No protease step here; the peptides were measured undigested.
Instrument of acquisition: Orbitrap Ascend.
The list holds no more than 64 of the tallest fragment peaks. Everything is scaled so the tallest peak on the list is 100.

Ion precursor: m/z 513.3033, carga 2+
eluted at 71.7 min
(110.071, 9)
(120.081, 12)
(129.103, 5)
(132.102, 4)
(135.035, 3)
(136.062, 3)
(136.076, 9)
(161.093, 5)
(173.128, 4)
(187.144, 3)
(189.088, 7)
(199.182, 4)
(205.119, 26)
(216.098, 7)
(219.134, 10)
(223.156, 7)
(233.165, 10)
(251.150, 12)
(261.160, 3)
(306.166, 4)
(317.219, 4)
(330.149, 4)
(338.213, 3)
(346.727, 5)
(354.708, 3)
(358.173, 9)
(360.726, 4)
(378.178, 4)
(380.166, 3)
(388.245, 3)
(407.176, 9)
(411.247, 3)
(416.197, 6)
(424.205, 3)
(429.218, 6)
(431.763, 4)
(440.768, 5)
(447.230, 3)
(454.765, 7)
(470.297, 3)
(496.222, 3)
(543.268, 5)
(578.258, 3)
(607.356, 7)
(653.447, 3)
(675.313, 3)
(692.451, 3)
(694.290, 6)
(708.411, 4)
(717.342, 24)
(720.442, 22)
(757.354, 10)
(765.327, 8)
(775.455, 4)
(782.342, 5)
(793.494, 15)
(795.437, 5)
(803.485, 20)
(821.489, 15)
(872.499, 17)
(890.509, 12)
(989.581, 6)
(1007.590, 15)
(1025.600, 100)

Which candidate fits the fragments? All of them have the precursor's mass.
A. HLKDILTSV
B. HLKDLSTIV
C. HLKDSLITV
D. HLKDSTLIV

Choice A (HLKDILTSV). The matched b and y ions number 10 for A, 5 for B, 4 for C and 4 for D.

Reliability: confident
Annotation:
mz,ion
1025.60,parent
205.12,y2
720.44,b6
803.49,b7-H2O
821.49,b7
793.49,a7
251.15,b2
890.51,b8-H2O
110.07,immonium H
454.77,b8(2+)
223.16,a2
607.36,b5
360.73,b6(2+)
306.17,y3
775.46,y7
470.30,int. LKDI
411.25,b7(2+)
692.45,a6